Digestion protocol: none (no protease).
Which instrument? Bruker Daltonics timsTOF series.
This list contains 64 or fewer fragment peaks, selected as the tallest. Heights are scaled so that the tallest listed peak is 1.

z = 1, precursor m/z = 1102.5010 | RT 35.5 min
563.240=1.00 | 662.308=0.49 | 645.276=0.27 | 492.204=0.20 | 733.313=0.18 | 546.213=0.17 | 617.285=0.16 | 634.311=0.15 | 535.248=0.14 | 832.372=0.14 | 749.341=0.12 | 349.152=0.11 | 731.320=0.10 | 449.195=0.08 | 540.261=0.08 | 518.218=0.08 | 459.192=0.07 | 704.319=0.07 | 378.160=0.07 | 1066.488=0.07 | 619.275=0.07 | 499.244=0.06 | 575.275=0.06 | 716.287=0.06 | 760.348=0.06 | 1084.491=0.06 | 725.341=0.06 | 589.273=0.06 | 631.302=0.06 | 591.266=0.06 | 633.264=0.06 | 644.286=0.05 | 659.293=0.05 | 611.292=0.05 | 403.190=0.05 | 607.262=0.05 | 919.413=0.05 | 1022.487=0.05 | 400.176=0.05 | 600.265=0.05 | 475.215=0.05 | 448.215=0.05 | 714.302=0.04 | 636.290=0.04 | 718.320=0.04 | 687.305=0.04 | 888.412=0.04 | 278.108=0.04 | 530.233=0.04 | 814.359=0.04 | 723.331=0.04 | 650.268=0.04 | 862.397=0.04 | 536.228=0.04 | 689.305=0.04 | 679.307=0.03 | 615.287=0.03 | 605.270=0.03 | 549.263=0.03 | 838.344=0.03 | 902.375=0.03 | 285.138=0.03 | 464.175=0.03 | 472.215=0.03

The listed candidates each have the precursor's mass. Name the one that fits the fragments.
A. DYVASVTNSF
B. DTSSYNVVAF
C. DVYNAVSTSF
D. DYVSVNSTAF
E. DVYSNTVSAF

Option C.

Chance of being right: 99%
Labelled peaks: int(YN) 278.108 | int(YNA) 349.152 | b3 378.160 | int(VYNA) 448.215 | b4 492.204 | a5 535.248 | y5 540.261 | b5-NH3 546.213 | b5 563.240 | y6 611.292 | a6 634.311 | b6-NH3 645.276 | b6 662.308 | y7 725.341 | b7-H2O 731.320 | b7 749.341 | b8-H2O 832.372 | y8 888.412 | b9-H2O 919.413 | precursor-H2O 1084.491